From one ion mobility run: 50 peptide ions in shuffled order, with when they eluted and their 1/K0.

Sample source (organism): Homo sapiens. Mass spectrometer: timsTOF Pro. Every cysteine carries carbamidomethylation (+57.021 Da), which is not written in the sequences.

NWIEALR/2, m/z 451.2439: 55.6 min, 1/K0 0.816
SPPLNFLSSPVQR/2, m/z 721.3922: 65.3 min, 1/K0 0.995
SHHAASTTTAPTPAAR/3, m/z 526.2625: 12.4 min, 1/K0 0.807
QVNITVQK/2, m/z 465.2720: 26.5 min, 1/K0 0.815
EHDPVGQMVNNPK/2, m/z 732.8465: 29.2 min, 1/K0 1.010
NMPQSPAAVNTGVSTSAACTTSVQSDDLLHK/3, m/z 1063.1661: 57.1 min, 1/K0 1.217
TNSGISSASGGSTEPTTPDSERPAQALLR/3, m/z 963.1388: 47.6 min, 1/K0 1.034
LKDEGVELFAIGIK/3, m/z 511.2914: 70.9 min, 1/K0 0.819
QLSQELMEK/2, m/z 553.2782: 40.7 min, 1/K0 0.869
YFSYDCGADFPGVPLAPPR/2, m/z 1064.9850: 81.4 min, 1/K0 1.189
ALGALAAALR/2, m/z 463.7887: 56.2 min, 1/K0 0.842
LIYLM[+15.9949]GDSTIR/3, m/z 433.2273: 42.8 min, 1/K0 0.800
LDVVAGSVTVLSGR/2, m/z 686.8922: 65.2 min, 1/K0 1.059
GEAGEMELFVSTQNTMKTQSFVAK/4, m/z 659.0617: 71.5 min, 1/K0 0.885
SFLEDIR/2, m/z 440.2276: 51.7 min, 1/K0 0.810
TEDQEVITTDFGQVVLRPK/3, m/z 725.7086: 68.0 min, 1/K0 1.009
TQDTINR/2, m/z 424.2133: 3.6 min, 1/K0 0.760
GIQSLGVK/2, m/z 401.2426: 30.8 min, 1/K0 0.762
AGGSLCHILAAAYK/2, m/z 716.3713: 51.6 min, 1/K0 1.003
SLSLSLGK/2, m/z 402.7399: 44.6 min, 1/K0 0.783
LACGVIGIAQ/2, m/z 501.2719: 59.0 min, 1/K0 0.827
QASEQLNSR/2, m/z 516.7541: 7.8 min, 1/K0 0.808
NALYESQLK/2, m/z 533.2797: 34.2 min, 1/K0 0.862
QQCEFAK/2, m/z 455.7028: 12.0 min, 1/K0 0.827
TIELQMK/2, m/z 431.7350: 37.6 min, 1/K0 0.797
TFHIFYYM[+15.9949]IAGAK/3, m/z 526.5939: 65.3 min, 1/K0 0.810
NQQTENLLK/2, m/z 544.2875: 27.7 min, 1/K0 0.873
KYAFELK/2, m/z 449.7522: 33.7 min, 1/K0 0.837
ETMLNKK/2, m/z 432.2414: 11.0 min, 1/K0 0.788
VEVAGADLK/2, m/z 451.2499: 35.8 min, 1/K0 0.818
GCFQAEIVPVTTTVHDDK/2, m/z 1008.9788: 54.6 min, 1/K0 1.167
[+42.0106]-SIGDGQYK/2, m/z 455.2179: 20.0 min, 1/K0 0.804
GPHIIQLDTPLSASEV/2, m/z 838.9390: 73.9 min, 1/K0 1.090
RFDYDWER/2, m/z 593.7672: 40.1 min, 1/K0 0.919
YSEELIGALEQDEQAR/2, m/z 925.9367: 65.0 min, 1/K0 1.127
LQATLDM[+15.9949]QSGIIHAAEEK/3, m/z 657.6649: 48.9 min, 1/K0 0.939
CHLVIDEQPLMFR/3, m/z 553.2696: 64.4 min, 1/K0 0.820
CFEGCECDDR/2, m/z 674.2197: 21.9 min, 1/K0 0.936
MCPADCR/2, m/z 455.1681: 13.6 min, 1/K0 0.781
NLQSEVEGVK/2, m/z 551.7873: 36.9 min, 1/K0 0.862
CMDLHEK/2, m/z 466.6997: 12.2 min, 1/K0 0.808
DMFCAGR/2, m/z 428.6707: 31.7 min, 1/K0 0.760
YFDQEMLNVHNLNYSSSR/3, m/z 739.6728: 61.6 min, 1/K0 0.920
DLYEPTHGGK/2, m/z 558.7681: 20.8 min, 1/K0 0.887
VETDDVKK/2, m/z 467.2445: 0.1 min, 1/K0 0.806
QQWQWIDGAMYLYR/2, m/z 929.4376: 88.0 min, 1/K0 1.116
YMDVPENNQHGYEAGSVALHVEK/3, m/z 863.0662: 47.0 min, 1/K0 1.099
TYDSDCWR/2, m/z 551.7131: 29.7 min, 1/K0 0.860
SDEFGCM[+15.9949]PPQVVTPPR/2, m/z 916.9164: 52.3 min, 1/K0 1.077
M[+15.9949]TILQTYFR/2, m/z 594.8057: 61.7 min, 1/K0 0.894